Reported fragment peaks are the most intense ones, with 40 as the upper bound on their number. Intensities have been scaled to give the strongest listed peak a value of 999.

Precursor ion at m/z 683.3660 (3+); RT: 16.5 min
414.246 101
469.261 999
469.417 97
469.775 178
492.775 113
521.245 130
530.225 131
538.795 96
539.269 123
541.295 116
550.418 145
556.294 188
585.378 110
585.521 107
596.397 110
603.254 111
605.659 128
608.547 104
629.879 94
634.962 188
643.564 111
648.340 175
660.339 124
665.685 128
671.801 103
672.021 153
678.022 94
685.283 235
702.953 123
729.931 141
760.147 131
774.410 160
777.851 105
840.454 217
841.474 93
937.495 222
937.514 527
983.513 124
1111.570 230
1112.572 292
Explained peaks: 840.454 (y8), 937.514 (y9 +P), 469.261 (y9 2+), 983.513 (b9), 1111.570 (b10 +Q), 556.294 (b10 2+), 937.495 (b18 2+), 1112.572 (b10 M+1)
Best hit: LSTKPQAQEQPPASPEALR (low)
Precursor neutral mass: 2047.076 Da

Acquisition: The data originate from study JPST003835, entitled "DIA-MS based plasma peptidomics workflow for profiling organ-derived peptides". Organism(s): Mus musculus. Sample details: material: liver; extract: endogenous peptide extract. The experiment did not involve protease digestion of the sample. Instrument of acquisition: timsTOF HT.